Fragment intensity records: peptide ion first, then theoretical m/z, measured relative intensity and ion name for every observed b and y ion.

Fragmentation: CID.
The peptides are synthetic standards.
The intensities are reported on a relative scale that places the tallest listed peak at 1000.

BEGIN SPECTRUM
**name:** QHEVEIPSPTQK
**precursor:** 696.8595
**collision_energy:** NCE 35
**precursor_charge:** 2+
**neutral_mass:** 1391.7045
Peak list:
- 266.125   28 b2+
- 275.171   16 y2+
- 329.182   6 y6++
- 376.219   6 y3+
- 395.167   34 b3+
- 417.211   3 b7++
- 450.245   14 y8++
- 473.272   106 y4+
- 494.236   33 b4+
- 509.254   4 b9++
- 560.304   39 y5+
- 564.301   14 y10++
- 623.278   60 b5+
- 657.357   1000 y6+
- 736.362   153 b6+
- 770.441   252 y7+
- 833.415   7 b7+
- 899.483   221 y8+
- 920.447   19 b8+
- 998.552   120 y9+
- 1017.500   1 b9+
- 1118.548   14 b10+
- 1127.594   150 y10+
- 1246.606   21 b11+
- 1264.653   8 y11+
END SPECTRUM

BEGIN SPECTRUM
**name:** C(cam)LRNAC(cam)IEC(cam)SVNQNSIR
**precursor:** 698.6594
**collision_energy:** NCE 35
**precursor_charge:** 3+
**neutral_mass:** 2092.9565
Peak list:
- 215.615   11 b3++
- 245.143   12 y4++
- 274.122   13 b2+
- 288.203   94 y2+
- 308.155   15 b5++
- 309.172   39 y5++
- 366.193   122 y6++
- 375.235   200 y3+
- 388.171   82 b6++
- 430.223   94 b3+
- 444.713   98 b7++
- 459.244   58 y8++
- 489.278   353 y4+
- 509.234   464 b8++
- 539.259   348 y9++
- 544.266   83 b4+
- 589.249   436 b9++
- 603.780   138 y10++
- 615.303   66 b5+
- 617.337   342 y5+
- 632.765   285 b10++
- 682.299   893 b11++
- 731.379   1000 y6+
- 739.321   345 b12++
- 740.338   209 y12++
- 775.334   146 b6+
- 803.350   475 b13++
- 830.448   159 y7+
- 860.372   360 b14++
- 888.418   154 b7+
- 903.888   219 b15++
- 910.928   43 y15++
- 917.480   220 y8+
- 1017.460   145 b8+
- 1077.511   210 y9+
- 1177.491   37 b9+
- 1206.553   65 y10+
- 1264.523   35 b10+
- 1319.637   1 y11+
- 1363.592   17 b11+
END SPECTRUM

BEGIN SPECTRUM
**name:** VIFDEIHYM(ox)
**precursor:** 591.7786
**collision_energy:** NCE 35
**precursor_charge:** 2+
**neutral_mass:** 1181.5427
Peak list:
- 213.160   176 b2+
- 329.117   29 y2+
- 360.228   31 b3+
- 466.175   94 y3+
- 475.255   17 b4+
- 485.702   171 y7++
- 509.256   1 b8++
- 542.244   37 y8++
- 579.260   65 y4+
- 604.298   26 b5+
- 708.302   38 y5+
- 717.382   50 b6+
- 823.329   120 y6+
- 854.441   27 b7+
- 970.398   1000 y7+
- 1017.504   17 b8+
- 1083.482   10 y8+
END SPECTRUM

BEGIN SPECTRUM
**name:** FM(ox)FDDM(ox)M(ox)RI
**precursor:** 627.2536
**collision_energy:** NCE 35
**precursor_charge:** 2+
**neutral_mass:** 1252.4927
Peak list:
- 288.203   34 y2+
- 291.641   1 y4++
- 295.111   290 b2+
- 349.154   5 y5++
- 435.238   50 y3+
- 442.180   100 b3+
- 480.202   47 y7++
- 553.719   145 y8++
- 557.206   69 b4+
- 561.706   277 b8++
- 582.274   155 y4+
- 672.233   72 b5+
- 697.301   146 y5+
- 812.328   248 y6+
- 819.269   23 b6+
- 959.396   1000 y7+
- 966.304   24 b7+
- 1106.432   11 y8+
- 1122.405   4 b8+
END SPECTRUM